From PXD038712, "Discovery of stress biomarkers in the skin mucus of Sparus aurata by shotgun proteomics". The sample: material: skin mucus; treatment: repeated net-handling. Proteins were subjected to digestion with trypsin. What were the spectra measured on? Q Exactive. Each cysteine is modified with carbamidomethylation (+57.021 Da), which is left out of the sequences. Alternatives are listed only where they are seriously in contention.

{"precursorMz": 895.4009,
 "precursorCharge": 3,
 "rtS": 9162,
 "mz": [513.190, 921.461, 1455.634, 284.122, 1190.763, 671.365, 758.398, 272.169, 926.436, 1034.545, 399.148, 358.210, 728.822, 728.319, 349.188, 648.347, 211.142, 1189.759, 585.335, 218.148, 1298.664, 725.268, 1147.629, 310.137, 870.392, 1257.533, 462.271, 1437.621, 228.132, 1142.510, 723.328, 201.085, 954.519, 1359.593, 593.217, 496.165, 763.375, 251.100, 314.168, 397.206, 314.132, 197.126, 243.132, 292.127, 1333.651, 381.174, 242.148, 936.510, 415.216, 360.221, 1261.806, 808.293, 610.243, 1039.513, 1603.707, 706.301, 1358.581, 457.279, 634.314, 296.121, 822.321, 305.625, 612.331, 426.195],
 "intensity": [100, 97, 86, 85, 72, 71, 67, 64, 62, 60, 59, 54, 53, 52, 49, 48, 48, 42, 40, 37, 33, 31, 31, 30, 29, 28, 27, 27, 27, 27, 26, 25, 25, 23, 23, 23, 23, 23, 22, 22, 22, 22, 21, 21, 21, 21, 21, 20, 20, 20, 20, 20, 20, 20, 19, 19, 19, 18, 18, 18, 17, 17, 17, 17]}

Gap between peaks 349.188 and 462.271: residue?
Here the gap is 113.083, a match for leucine or isoleucine (L/I) with its residue mass of 113.084.

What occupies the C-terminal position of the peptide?
It is lysine (K).

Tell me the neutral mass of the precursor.
In daltons, 2683.181, from (m/z − 1.00728) × 3.

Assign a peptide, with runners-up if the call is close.
(pyro)-QTPADDNPIFFPTDSEYDWLMAK
Estimated probability: 99%

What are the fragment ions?
218.148: y2; 284.122: internal-PAD; 292.127: b3-H2O; 296.121: internal-PTD-H2O; 310.137: b3; 314.132: internal-PTD; 349.188: y3; 358.210: internal-PIF; 381.174: b4; 399.148: internal-PADD; 462.271: y4; 513.190: internal-PADDN; 593.217: b6-H2O; 610.243: internal-PADDNP; 648.347: y5; 725.268: b7; 728.319: y12^2; 728.822: y12^2 isotope; 763.375: y6; 822.321: b8; 926.436: y7; 1142.510: y9; 1257.533: y10; 1358.581: y11; 1359.593: y11 isotope; 1437.621: y12-H2O; 1455.634: y12
Probable second peptide in the scan: AEIANLQTIPLFVQLLYSPVDNVK/3 at m/z 895.84, with 201.085: b2; 314.168: b3; 360.221: y3; 612.331: b6; 671.365: y6; 758.398: y7; 921.461: y8; 954.519: b9; 1034.545: y9; 1147.629: y10